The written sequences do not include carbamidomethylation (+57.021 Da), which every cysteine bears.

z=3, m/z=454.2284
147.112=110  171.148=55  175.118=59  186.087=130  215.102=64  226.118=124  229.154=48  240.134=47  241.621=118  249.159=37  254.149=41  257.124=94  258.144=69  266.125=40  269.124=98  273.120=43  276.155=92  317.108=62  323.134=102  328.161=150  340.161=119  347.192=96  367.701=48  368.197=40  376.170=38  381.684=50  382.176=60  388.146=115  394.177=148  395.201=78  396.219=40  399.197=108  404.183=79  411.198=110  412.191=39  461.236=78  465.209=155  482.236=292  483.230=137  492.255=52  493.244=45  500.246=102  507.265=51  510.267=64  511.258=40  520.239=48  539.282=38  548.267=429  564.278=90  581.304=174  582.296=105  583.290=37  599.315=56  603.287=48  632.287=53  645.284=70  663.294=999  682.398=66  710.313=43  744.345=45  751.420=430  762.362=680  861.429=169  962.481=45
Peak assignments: y1 (147.112); y2 (276.155); y3 (347.192); y4 (461.236); y5 (548.267); y6 (663.294); y7 (762.362); y7^2 (381.684); y8 (861.429); y9 (962.481); b4 (328.161); b5 (399.197); b6 (500.246); b7 (599.315); y2-18 (258.144); y5-17^2 (266.125); y6-18 (645.284); y7-18 (744.345); b5-17 (382.176); b6-18 (482.236); b7-18 (581.304); internal-AN (186.087); internal-VD (215.102); internal-AAN (257.124); internal-SNA (273.120); internal-DSN (317.108); internal-DSNA (388.146)
Top hit: AAANATVVDSNAEK
Confidence: 99%
PTMs: none
Calculated mass: 1359.6630 Da
Intensity explained: 60%
Backbone bonds with an ion: 10 of 13
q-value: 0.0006
Precursor neutral mass: 1359.663 Da
Cleavage: one end was not made by the enzyme

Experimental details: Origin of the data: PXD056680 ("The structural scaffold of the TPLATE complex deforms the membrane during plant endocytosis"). The sample material stems from Arabidopsis thaliana. The peptides result from digestion with trypsin.